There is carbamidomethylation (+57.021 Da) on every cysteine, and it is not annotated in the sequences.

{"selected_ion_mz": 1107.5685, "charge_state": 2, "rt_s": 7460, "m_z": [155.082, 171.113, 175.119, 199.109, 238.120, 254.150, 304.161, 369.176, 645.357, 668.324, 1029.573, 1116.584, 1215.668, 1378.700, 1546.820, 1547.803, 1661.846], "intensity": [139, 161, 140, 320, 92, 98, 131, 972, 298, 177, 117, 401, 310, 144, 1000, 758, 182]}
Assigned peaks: 155.082 [internal-PG] | 171.113 [a2] | 175.119 [y1] | 199.109 [b2] | 254.150 [internal-PGV] | 304.161 [y2] | 369.176 [internal-PGVD] | 645.357 [y5] | 668.324 [b7] | 1029.573 [y9] | 1116.584 [y10] | 1215.668 [y11] | 1378.700 [y12] | 1546.820 [y14] | 1661.846 [y15]
Sequence: TPTPGVDPAYVSGLVDLVEER (0.99)
Modified residues: none
Elemental formula: C98H156N24O34
Calculated monoisotopic mass: 2213.1216 Da
Share of listed intensity explained: 84%
Precursor neutral mass: 2213.122 Da

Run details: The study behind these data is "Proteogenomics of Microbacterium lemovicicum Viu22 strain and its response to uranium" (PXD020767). Material from Microbacterium sp. LEw-1055 was analysed. Conditions of this sample: strain: Viu22. Protein cleavage by trypsin. Measurements were performed with Q Exactive HF as the instrument.